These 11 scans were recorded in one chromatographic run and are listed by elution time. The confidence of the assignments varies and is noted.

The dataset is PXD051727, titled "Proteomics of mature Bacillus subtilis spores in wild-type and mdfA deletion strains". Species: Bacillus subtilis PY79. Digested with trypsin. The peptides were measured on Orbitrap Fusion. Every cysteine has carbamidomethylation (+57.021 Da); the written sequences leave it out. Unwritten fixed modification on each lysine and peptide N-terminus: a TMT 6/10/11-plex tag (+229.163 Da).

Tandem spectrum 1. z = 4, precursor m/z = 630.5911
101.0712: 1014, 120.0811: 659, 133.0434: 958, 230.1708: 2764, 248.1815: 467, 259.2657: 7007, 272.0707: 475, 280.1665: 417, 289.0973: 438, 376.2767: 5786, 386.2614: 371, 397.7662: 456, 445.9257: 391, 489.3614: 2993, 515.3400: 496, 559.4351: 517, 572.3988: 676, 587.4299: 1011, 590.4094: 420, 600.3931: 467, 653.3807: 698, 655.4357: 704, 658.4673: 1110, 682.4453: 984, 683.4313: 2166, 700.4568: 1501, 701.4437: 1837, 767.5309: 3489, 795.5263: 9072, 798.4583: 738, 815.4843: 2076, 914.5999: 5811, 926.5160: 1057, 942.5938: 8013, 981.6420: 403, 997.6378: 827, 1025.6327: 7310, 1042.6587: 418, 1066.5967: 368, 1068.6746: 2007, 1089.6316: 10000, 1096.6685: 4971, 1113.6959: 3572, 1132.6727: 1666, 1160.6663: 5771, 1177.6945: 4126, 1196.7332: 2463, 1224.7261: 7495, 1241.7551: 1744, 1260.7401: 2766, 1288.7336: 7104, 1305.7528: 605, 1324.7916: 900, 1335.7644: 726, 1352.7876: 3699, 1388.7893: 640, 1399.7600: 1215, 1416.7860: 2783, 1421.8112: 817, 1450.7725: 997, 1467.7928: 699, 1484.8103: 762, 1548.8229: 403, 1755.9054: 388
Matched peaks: 376.2767: y1 | 489.3614: y2 | 572.3988: y3 | 700.4568: y4 | 815.4843: y5 | 587.4299: b1 | 658.4673: b2 | 795.5263: b3 | 942.5938: b4 | 1089.6316: b5 | 1160.6663: b6 | 1288.7336: b7 | 1416.7860: b8 | 682.4453: y4-H2O | 683.4313: y4-NH3 | 798.4583: y5-NH3 | 926.5160: y6-NH3 | 1025.6327: b5-CH4SO | 1096.6685: b6-CH4SO | 1224.7261: b7-CH4SO | 1352.7876: b8-CH4SO | 1399.7600: b8-NH3 | 1755.9054: b11-CH4SO | 559.4351: a1 | 767.5309: a3 | 914.5999: a4 | 1132.6727: a6 | 1260.7401: a7 | 1388.7893: a8 | 289.0973: QC internal | 101.0712: imm(Q) | 120.0811: imm(F) | 133.0434: imm(C(cam)) | 230.1708: tag ion
Possible peptides:
* KAHFM(+15.99)AQQCQDQT(-18.01)LK - more likely than not
Neutral mass: 2518.335 Da

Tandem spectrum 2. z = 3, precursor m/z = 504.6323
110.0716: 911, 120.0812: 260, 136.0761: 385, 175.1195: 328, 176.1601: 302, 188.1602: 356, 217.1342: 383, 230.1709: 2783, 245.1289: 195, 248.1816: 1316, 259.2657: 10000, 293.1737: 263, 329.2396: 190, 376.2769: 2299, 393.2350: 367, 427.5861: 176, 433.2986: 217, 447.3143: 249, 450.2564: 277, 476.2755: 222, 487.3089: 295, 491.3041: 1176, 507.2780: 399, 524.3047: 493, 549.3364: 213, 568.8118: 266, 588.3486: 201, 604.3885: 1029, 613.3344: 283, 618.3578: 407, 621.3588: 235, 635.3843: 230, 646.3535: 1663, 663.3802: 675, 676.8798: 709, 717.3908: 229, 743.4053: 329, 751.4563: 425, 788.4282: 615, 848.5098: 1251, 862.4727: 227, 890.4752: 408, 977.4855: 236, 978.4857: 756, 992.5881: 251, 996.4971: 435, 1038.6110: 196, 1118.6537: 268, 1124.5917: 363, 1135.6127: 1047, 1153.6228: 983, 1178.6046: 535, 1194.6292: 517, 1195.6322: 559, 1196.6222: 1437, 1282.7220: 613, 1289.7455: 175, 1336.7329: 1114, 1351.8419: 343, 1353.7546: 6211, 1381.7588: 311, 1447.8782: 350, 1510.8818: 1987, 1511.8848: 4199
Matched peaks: 376.2769: y1 | 491.3041: y2 | 604.3885: y3 | 751.4563: y4 | 848.5098: y5 | 1118.6537: y8 | 393.2350: b1 | 450.2564: b2 | 507.2780: b3 | 663.3802: b4 | 1135.6127: b8 | 646.3535: b4-NH3 | 743.4053: b5-NH3 | 890.4752: b6-NH3 | 635.3843: a4 | 1510.8818: prec | 120.0812: imm(F) | 136.0761: imm(Y) | 230.1709: tag ion | 1511.8848: prec+i
Possible peptides:
* YGGRPFLDK picked at isotope +1 - almost certain
Formula: C65[13C]8H113N15[15N]2O17
Theoretical neutral mass: 1509.8709 Da
From protein: Undecaprenyl phosphate transporter A (uptA, O31823)
Neutral mass: 1510.875 Da (M+1 peak)

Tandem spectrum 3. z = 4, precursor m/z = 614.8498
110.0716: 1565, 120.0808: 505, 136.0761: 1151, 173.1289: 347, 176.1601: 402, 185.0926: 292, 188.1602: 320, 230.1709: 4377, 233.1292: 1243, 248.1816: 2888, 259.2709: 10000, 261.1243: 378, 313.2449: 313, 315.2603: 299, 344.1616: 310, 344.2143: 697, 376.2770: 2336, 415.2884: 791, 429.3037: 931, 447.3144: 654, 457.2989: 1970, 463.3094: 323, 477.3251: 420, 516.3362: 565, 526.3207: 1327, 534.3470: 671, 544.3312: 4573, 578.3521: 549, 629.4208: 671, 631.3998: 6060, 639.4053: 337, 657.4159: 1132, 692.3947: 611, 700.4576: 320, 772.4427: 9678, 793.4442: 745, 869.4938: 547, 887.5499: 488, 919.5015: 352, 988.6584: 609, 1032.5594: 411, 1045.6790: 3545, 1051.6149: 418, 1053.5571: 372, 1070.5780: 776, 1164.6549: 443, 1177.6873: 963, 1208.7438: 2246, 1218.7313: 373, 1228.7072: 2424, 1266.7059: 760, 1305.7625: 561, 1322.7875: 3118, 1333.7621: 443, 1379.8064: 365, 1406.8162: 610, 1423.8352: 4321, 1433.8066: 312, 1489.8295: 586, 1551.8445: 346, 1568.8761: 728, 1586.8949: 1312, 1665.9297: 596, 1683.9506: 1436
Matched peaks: 376.2770: y1 | 477.3251: y2 | 534.3470: y3 | 631.3998: y4 | 988.6584: y5 | 1045.6790: y6 | 1208.7438: y7 | 1322.7875: y8 | 1423.8352: y9 | 1586.8949: y10 | 1683.9506: y11 | 344.2143: b2 | 457.2989: b3 | 544.3312: b4 | 657.4159: b5 | 772.4427: b6 | 869.4938: b7 | 1032.5594: b8 | 516.3362: y3-H2O | 1305.7625: y8-NH3 | 1406.8162: y9-NH3 | 1568.8761: y10-H2O | 1665.9297: y11-H2O | 526.3207: b4-H2O | 639.4053: b5-H2O | 429.3037: a3 | 629.4208: a5 | 233.1292: PY-CO internal | 261.1243: PY internal | 415.2884: GK internal | 578.3521: YGK internal | 692.3947: NYGK internal | 136.0761: imm(Y) | 230.1709: tag ion
Possible peptides:
* GGISIDPYTNYGKPGTK picked at isotope +1 - almost certain
Formula: C103[13C]12H182N23[15N]3O32
Theoretical neutral mass: 2454.3727 Da
From protein: NADPH-dependent 7-cyano-7-deazaguanine reductase (queF, O31678)
Neutral mass: 2455.370 Da (M+1 peak)

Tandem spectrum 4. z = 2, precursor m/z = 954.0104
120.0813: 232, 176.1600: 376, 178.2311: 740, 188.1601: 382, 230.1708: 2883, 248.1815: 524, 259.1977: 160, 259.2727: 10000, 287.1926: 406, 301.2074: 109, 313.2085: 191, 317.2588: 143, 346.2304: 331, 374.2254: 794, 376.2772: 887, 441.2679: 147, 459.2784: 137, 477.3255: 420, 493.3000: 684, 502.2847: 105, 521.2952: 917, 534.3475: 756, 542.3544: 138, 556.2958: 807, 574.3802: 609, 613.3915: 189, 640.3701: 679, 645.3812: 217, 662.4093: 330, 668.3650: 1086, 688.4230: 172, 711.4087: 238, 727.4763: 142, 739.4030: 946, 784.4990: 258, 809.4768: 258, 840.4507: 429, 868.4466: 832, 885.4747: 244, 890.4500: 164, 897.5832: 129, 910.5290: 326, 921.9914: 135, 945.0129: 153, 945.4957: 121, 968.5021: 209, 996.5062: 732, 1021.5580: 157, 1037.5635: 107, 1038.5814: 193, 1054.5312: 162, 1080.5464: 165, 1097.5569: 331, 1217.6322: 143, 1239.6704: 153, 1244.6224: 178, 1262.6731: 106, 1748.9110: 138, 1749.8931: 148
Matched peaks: 376.2772: y1 | 477.3255: y2 | 534.3475: y3 | 662.4093: y4 | 809.4768: y5 | 910.5290: y6 | 1038.5814: y7 | 287.1926: b1 | 374.2254: b2 | 521.2952: b3 | 668.3650: b4 | 739.4030: b5 | 868.4466: b6 | 996.5062: b7 | 1097.5569: b8 | 1244.6224: b9 | 645.3812: y4-NH3 | 1021.5580: y7-NH3 | 259.1977: a1 | 346.2304: a2 | 493.3000: a3 | 640.3701: a4 | 711.4087: a5 | 840.4507: a6 | 120.0813: imm(F) | 230.1708: tag ion
Possible peptides:
* GSFFAEQTFQGTK picked at isotope +1 - almost certain
Formula: C82[13C]8H134N18[15N]2O25
Theoretical neutral mass: 1905.0038 Da
From protein: Acetylglutamate kinase (argB, P68729)
Neutral mass: 1906.006 Da (M+1 peak)

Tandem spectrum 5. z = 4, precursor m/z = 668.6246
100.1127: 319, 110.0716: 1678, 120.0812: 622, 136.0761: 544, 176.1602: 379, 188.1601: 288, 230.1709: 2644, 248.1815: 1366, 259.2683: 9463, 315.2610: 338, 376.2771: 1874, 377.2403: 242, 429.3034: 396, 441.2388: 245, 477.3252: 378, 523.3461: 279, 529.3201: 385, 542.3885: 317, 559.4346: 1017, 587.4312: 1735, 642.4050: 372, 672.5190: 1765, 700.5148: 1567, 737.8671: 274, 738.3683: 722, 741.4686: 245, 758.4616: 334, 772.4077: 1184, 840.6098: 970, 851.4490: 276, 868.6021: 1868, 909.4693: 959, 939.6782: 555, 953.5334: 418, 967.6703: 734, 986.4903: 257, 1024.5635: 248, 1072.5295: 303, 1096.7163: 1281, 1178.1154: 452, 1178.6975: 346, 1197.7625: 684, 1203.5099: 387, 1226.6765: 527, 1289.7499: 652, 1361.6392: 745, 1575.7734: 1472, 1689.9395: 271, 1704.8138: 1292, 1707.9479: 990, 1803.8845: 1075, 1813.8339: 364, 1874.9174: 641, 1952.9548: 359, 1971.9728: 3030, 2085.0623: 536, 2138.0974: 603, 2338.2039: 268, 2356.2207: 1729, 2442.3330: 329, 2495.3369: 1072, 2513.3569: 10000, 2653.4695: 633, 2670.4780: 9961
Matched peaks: none
Possible peptides: no reliable match
Neutral mass: 2670.469 Da

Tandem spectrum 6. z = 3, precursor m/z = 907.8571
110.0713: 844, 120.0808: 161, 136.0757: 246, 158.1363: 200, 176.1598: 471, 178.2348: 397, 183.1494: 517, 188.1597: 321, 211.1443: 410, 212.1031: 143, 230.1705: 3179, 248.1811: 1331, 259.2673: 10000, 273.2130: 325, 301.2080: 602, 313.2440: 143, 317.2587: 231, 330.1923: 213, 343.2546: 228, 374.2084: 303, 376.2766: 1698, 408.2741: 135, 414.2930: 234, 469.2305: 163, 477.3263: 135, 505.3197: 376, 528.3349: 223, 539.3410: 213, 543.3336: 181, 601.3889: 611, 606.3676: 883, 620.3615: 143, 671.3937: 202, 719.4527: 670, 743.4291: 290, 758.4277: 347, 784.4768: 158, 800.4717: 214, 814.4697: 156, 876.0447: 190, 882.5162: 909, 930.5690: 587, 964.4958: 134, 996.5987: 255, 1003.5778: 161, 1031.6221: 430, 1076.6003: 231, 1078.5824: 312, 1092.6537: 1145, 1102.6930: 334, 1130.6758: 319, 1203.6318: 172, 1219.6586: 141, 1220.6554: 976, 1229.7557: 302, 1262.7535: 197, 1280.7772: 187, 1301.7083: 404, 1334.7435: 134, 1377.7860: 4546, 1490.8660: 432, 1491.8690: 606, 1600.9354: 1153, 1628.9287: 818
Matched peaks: 376.2766: y1 | 505.3197: y2 | 606.3676: y3 | 719.4527: y4 | 882.5162: y5 | 1092.6537: y7 | 301.2080: b1 | 414.2930: b2 | 528.3349: b3 | 758.4277: b5 | 1262.7535: b7 | 1377.7860: b8 | 1490.8660: b9 | 814.4697: b10²⁺ | 273.2130: a1 | 374.2084: PIY internal | 620.3615: KFD internal | 110.0713: imm(H) | 120.0808: imm(F) | 136.0757: imm(Y) | 230.1705: tag ion | 1491.8690: b9+i
Possible peptides:
* ALNTEKFDIHPIYITEK picked at isotope +2 - almost certain
Formula: C118[13C]12H206N25[15N]3O34
Theoretical neutral mass: 2718.5565 Da
Neutral mass: 2720.549 Da (M+2 peak)

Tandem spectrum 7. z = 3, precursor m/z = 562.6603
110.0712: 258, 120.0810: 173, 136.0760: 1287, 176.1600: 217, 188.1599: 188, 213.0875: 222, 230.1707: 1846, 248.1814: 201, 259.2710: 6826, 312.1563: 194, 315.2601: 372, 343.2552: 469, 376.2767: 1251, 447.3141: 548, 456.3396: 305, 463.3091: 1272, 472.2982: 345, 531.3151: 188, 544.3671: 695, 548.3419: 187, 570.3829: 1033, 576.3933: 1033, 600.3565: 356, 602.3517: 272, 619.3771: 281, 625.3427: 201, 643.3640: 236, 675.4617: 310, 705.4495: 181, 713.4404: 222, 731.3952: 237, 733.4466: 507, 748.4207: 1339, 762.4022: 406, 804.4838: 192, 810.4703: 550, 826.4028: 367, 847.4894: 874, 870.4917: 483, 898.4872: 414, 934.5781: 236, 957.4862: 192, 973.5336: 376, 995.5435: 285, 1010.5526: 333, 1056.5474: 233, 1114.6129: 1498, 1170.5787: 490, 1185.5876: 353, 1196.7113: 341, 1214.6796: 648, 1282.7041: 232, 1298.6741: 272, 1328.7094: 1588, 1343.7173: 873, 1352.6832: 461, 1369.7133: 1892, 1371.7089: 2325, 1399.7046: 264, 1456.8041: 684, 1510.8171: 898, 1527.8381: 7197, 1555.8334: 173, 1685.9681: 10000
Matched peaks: none
Possible peptides: no peptide assigned
Neutral mass: 1684.959 Da

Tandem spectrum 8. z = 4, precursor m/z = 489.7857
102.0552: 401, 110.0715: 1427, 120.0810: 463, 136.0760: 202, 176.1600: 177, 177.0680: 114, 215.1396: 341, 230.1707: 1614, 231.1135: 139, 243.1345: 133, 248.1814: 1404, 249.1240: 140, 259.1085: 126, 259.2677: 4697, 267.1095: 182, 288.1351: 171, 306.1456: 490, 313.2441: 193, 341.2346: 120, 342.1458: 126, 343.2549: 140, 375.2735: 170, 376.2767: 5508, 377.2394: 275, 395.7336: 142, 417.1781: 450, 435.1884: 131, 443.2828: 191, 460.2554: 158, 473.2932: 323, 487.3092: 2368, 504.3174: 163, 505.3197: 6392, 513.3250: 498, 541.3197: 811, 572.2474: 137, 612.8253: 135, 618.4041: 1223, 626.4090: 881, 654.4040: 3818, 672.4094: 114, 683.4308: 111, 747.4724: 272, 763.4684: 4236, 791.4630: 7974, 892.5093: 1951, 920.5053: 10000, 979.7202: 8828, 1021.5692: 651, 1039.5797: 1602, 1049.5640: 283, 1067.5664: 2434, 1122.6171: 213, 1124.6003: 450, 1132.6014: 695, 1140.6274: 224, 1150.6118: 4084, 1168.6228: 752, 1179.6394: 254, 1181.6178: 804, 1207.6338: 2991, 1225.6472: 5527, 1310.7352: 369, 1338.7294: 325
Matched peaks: 376.2767: y1 | 505.3197: y2 | 618.4041: y3 | 541.3197: b3 | 654.4040: b4 | 791.4630: b5 | 920.5053: b6 | 1067.5664: b7 | 1168.6228: b8 | 1225.6472: b9 | 1338.7294: b10 | 487.3092: y2-H2O | 1049.5640: b7-H2O | 1150.6118: b8-H2O | 1207.6338: b9-H2O | 513.3250: a3 | 626.4090: a4 | 763.4684: a5 | 892.5093: a6 | 1039.5797: a7 | 1140.6274: a8 | 1310.7352: a10 | 215.1396: LE-CO internal | 231.1135: FT-H2O internal | 243.1345: LE internal | 249.1240: FT internal | 267.1095: HE internal | 288.1351: FTG-H2O internal | 306.1456: FTG internal | 435.1884: EFTG internal | 102.0552: imm(E) | 110.0715: imm(H) | 120.0810: imm(F) | 230.1707: tag ion
Possible peptides:
* Q(-17.03)SIIHEFTGLLEK - more likely than not
Neutral mass: 1955.114 Da

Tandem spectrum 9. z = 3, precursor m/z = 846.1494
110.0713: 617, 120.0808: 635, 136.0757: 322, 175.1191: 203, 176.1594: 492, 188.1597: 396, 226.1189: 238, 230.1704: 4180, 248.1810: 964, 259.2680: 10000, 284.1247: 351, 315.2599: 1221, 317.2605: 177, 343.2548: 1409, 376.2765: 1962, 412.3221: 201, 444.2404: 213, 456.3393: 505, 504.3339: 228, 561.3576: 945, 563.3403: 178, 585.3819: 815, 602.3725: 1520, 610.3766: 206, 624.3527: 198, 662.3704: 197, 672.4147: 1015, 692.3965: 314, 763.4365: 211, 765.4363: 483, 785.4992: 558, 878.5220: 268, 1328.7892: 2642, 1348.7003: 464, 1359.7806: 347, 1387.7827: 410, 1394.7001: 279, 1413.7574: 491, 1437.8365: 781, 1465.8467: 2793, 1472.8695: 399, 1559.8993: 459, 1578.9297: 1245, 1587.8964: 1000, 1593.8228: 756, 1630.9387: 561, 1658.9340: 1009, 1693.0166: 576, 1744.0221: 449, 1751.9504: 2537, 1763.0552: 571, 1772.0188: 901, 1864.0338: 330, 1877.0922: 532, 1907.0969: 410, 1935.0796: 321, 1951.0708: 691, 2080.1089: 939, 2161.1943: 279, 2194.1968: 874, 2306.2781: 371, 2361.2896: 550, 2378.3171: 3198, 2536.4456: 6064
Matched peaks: none
Possible peptides: no reliable match
Neutral mass: 2535.426 Da

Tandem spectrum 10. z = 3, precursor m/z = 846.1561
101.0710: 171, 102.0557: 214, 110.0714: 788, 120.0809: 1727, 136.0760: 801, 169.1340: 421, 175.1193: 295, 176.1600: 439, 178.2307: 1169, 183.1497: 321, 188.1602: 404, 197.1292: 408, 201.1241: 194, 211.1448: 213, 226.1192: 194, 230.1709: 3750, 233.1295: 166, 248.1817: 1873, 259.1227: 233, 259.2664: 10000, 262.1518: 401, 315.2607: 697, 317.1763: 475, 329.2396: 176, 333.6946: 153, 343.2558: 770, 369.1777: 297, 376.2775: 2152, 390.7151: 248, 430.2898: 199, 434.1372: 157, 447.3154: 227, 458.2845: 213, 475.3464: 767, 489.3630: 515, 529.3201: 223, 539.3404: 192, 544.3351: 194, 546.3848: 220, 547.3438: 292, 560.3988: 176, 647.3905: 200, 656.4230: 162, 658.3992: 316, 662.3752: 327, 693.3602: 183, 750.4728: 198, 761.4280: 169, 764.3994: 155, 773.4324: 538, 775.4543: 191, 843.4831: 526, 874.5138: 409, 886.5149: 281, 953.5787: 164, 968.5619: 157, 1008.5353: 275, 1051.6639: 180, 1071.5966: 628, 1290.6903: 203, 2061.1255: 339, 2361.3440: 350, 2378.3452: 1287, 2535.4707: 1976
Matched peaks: 376.2775: y1 | 475.3464: y2 | 647.3905: y4 | 775.4543: y5 | 343.2558: b1 | 430.2898: b2 | 658.3992: b4 | 773.4324: b5 | 886.5149: b6 | 1290.6903: b9 | 2061.1255: b14 | 1071.5966: b15-H2O²⁺ | 315.2607: a1 | 2535.4707: prec | 101.0710: imm(Q) | 102.0557: imm(E) | 120.0809: imm(F) | 230.1709: tag ion
Possible peptides:
* LSLDDLFEQIKQGDVK picked at isotope +1 - highly likely
Formula: C106[13C]12H194N23[15N]3O34
Theoretical neutral mass: 2534.4564 Da
From protein: Translation initiation factor IF-2 (infB, P17889)
Neutral mass: 2535.446 Da (M+1 peak)

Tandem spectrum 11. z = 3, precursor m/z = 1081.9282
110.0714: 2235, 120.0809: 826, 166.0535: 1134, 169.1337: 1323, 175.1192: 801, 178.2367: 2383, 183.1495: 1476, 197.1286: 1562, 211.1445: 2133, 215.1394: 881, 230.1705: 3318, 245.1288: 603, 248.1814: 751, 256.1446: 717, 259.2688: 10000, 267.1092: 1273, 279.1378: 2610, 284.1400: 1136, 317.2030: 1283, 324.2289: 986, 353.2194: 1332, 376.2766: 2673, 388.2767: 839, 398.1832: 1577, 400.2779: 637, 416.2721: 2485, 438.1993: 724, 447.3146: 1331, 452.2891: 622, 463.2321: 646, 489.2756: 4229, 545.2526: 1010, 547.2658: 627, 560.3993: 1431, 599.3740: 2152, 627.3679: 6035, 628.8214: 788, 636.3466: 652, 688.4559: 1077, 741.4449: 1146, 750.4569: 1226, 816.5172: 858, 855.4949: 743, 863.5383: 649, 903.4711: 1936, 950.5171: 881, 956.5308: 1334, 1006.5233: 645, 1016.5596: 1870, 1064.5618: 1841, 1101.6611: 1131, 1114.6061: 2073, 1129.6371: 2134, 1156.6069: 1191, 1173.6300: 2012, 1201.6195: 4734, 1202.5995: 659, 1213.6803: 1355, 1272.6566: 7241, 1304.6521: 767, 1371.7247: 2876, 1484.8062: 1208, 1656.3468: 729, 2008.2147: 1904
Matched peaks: 175.1192: y1 | 1202.5995: y10 | 400.2779: b2 | 599.3740: b4 | 741.4449: b6 | 855.4949: b7 | 956.5308: b8 | 1114.6061: b10 | 1213.6803: b11 | 1006.5233: y18-NH3²⁺ | 120.0809: imm(F) | 230.1705: tag ion
Possible peptides:
* GIAQAANTTGVPVIFGIVTTENIEQAIER picked at isotope +2 - highly likely
Formula: C140[13C]4H238N37[15N]O46
Theoretical neutral mass: 3240.7557 Da
From protein: 6,7-dimethyl-8-ribityllumazine synthase (ribH, P11998)
Neutral mass: 3242.763 Da (M+2 peak)